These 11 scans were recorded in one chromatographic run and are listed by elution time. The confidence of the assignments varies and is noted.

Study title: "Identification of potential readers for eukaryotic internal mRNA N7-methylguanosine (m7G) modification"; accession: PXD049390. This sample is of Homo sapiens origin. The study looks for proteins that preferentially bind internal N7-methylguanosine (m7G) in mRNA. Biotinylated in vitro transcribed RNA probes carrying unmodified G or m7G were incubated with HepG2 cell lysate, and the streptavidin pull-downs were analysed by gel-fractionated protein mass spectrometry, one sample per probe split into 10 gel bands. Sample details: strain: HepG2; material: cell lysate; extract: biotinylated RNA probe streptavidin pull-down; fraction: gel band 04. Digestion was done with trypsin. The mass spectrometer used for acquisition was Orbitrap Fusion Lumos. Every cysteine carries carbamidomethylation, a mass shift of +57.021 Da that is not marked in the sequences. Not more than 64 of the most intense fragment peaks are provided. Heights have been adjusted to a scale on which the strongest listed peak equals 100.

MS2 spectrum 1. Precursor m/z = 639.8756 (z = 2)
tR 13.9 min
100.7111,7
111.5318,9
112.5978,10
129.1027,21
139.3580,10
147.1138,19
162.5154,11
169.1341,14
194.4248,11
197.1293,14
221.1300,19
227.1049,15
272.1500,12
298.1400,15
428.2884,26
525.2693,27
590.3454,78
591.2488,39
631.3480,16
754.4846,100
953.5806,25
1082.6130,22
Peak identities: 754.4846 y7 | 590.3454 y11²⁺ | 525.2693 b5 | 428.2884 y4 | 953.5806 y9 | 129.1027 y1-H2O | 147.1138 y1 | 298.1400 internal-PQ[+0.9840]A | 227.1049 internal-PQ[+0.9840] | 197.1293 b2 | 169.1341 a2
Shortlist:
* VPQ[+0.9840]AQPTKPALK (prob. 98%)
Elemental formula: C58H99N15O17; Theoretical neutral mass: 1277.7343 Da; Backbone bonds with an ion: 6 of 11; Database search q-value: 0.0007

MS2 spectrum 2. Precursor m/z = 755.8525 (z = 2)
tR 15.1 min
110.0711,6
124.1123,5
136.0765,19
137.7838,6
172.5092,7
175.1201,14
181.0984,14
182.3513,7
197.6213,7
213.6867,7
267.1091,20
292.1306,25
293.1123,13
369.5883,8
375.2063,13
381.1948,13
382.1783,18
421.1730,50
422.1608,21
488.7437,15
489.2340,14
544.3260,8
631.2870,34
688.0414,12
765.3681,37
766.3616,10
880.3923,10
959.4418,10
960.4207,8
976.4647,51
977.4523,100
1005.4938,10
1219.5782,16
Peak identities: 977.4523 y9 | 421.1730 b3 | 765.3681 y7 | 292.1306 b2 | 136.0765 imm Y | 1219.5782 y11 | 489.2340 y9²⁺ | 175.1201 y1 | 959.4418 y9-H2O | 880.3923 y8 | 960.4207 y9-NH3 | 110.0711 imm H
Shortlist:
* YQELPN[+0.9840]SGPPHDR (prob. 98%)
Elemental formula: C65H95N19O23; Theoretical neutral mass: 1509.6848 Da; Backbone bonds with an ion: 6 of 12; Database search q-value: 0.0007

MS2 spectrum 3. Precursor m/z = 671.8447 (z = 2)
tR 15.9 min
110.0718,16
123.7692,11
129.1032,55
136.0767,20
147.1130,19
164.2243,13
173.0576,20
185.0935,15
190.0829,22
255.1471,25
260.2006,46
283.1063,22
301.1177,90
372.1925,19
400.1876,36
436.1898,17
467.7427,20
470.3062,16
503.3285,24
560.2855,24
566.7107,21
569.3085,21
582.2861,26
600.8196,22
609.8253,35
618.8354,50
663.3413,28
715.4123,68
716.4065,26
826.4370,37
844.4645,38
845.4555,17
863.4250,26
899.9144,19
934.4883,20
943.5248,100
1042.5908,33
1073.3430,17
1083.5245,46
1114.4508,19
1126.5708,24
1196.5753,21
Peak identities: 943.5248 y8 | 301.1177 b3 | 715.4123 y6 | 129.1032 y1-H2O | 1083.5245 b10 | 260.2006 y2 | 844.4645 y7 | 826.4370 y7-H2O | 400.1876 b4 | 1042.5908 y9 | 663.3413 p-NH3²⁺ | 503.3285 y4 | 283.1063 b3-H2O | 1196.5753 b11 | 173.0576 b2 | 372.1925 a4 | 147.1130 y1
Shortlist:
* N[+0.9840]GQVVEPDKDLK (prob. 98%)
Elemental formula: C57H95N15O22; Theoretical neutral mass: 1341.6776 Da; Backbone bonds with an ion: 8 of 11; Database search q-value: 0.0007

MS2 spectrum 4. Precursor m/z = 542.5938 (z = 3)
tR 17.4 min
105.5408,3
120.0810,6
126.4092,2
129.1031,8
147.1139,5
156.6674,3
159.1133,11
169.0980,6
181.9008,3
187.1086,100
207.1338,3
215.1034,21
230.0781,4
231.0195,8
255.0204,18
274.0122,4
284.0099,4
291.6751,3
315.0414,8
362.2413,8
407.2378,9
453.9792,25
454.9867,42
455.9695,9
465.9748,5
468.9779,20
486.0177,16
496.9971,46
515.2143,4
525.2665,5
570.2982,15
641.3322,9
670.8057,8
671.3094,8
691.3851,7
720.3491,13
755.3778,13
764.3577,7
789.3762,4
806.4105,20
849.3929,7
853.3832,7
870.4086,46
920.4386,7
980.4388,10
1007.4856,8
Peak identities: 187.1086 b2 | 720.3491 y7 | 159.1133 a2 | 671.3094 y13²⁺ M+1 | 670.8057 y13²⁺ | 362.2413 y3 | 129.1031 y1-H2O | 920.4386 y9 | 849.3929 y8 | 120.0810 imm F | 169.0980 b2-H2O | 147.1139 y1
Shortlist:
* VSVGEFSAEGEGN[+0.9840]SKK (prob. 85%)
* something else (prob. 15%)
Elemental formula: C68H108N18O28; Theoretical neutral mass: 1624.7580 Da; Backbone bonds with an ion: 7 of 15; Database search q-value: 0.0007

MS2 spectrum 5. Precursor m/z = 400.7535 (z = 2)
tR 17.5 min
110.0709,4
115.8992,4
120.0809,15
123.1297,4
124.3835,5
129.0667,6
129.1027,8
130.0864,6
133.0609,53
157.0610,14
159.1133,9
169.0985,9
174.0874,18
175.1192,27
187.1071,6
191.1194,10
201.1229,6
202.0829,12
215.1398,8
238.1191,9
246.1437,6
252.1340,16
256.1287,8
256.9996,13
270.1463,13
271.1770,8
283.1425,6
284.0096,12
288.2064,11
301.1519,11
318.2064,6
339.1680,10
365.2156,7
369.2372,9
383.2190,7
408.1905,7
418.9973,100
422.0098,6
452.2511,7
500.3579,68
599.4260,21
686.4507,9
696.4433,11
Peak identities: 500.3579 y4 | 175.1192 y1 | 599.4260 y5 | 174.0874 a2 | 202.0829 b2 | 288.2064 y2 | 301.1519 b3 | 271.1770 y2-NH3 | 283.1425 b3-H2O
Shortlist:
* NSVVIIR (prob. 98%)
Elemental formula: C35H65N11O10; Theoretical neutral mass: 799.4916 Da; Backbone bonds with an ion: 4 of 6; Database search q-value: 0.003

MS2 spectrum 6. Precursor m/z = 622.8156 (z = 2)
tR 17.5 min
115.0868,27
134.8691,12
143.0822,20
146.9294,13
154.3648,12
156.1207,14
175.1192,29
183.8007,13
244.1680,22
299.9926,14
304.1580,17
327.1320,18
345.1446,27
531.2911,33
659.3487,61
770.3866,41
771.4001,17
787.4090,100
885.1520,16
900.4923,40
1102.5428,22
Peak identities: 787.4090 y6 | 659.3487 y5 | 770.3866 y6-NH3 | 900.4923 y7 | 531.2911 y4 | 175.1192 y1 | 115.0868 a2 | 345.1446 b4 | 1102.5428 y9 | 143.0822 b2 | 327.1320 b4-H2O | 304.1580 y2
Shortlist:
* AADSLQQNLQ[+0.9840]R (prob. 70%)
* AADSLQQN[+0.9840]LQR (prob. 25%)
The site of the modification is ambiguous.

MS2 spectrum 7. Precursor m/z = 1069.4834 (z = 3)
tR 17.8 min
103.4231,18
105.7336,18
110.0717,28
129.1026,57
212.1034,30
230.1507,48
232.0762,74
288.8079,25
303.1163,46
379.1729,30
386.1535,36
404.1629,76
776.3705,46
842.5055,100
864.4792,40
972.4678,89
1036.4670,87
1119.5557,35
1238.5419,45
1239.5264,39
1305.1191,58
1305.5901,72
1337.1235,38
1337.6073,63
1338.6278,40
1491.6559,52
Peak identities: 972.4678 y9-CH4SO | 1036.4670 y9 | 404.1629 b4 | 232.0762 b2 | 1305.1191 y24-CH4SO²⁺ | 776.3705 b14²⁺ | 303.1163 b3 | 1238.5419 y11 | 1337.1235 y24²⁺ | 386.1535 b4-H2O | 379.1729 y3 | 110.0717 imm H
Shortlist:
* ACATKPEELSVHNNVSTQSN[+0.9840]GSQQAWGM[+15.9949]R as its M+2 isotope (prob. 80%)
* something else (prob. 20%)

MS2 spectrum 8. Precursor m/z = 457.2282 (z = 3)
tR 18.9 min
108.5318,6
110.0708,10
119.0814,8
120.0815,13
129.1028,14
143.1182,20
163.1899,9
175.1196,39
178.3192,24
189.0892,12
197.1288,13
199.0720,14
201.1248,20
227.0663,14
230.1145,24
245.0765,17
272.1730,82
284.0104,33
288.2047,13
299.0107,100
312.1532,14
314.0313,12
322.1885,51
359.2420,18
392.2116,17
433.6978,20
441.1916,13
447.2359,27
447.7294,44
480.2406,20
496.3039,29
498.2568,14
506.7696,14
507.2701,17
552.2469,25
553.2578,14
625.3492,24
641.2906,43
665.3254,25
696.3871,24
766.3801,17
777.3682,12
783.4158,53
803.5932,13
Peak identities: 783.4158 y7 | 322.1885 internal-HAL | 447.7294 y8-NH3²⁺ | 175.1196 y1 | 496.3039 y4 | 447.2359 y8-H2O²⁺ | 696.3871 y6 | 625.3492 y5 | 359.2420 y3 | 245.0765 b2 | 507.2701 y9²⁺ M+1 | 392.2116 y7²⁺ | 766.3801 y7-NH3 | 227.0663 b2-H2O | 498.2568 y9-NH3²⁺ | 506.7696 y9²⁺ | 441.1916 b4-H2O | 288.2047 y2 | 110.0708 imm H
Shortlist:
* EDITQSAQ[+0.9840]HALR (prob. 99%)
Elemental formula: C56H92N18O22; Theoretical neutral mass: 1368.6634 Da; Backbone bonds with an ion: 9 of 11; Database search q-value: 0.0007

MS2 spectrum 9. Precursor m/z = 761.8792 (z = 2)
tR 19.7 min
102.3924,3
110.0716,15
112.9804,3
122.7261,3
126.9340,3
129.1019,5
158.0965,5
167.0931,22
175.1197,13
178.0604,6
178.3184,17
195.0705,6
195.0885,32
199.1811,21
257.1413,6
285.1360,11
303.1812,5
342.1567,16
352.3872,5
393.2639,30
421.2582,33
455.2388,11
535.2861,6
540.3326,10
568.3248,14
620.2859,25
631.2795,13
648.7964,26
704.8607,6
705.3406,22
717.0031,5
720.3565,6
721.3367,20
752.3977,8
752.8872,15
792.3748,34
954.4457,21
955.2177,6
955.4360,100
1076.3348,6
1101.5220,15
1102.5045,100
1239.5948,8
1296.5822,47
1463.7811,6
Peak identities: 955.4360 y8 | 1102.5045 y9 | 1296.5822 y11 | 792.3748 y7 | 421.2582 b4 | 195.0885 internal-GH | 393.2639 a4 | 648.7964 y11²⁺ | 620.2859 y10²⁺ | 167.0931 internal-GH-CO | 705.3406 y12²⁺ | 199.1811 a2 | 721.3367 y6 | 342.1567 internal-GHF | 110.0716 imm H | 568.3248 b5 | 175.1197 y1 | 285.1360 internal-HF | 540.3326 a5 | 257.1413 internal-HF-CO | 158.0965 y1-NH3 | 303.1812 y2
Shortlist:
* IIGHFYASQ[+0.9840]MAQR (prob. 80%)
* IIGHFYASQMAQ[+0.9840]R (prob. 10%)
The site of the modification is ambiguous.

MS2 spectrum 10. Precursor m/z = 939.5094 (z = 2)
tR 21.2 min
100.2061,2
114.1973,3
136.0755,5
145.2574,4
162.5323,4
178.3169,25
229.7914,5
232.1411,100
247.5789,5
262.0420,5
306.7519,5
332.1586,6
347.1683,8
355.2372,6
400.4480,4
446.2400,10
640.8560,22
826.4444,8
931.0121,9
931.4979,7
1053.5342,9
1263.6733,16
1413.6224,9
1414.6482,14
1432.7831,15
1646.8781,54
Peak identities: 232.1411 y2 | 1646.8781 b14 | 640.8560 y11²⁺ | 1263.6733 y11-NH3 | 1432.7831 b12 | 446.2400 y4 | 1053.5342 y9-NH3 | 347.1683 y3 | 355.2372 b3
Shortlist:
* ILQNEPLPERLEVN[+0.9840]GR (prob. 90%)
Elemental formula: C81H136N24O27; Theoretical neutral mass: 1877.0007 Da; Backbone bonds with an ion: 5 of 15; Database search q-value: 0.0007

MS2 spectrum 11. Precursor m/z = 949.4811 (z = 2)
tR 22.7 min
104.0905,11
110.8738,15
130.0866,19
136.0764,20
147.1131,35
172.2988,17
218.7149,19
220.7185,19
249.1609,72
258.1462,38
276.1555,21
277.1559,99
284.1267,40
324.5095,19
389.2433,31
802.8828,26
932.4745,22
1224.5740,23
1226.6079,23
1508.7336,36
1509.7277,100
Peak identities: 1509.7277 b14 | 277.1559 b2 | 249.1609 a2 | 284.1267 internal-PAD | 258.1462 y2-H2O | 1508.7336 y14 | 147.1131 y1 | 389.2433 y3 | 1224.5740 y11 | 1226.6079 b11 | 276.1555 y2 | 136.0764 imm Y | 130.0866 y1-NH3
Shortlist:
* LYIGNLNESVTPADLEK with a sodium ion in place of a proton (+21.982 Da); the site is not settled (prob. 40%)
* something else (prob. 60%)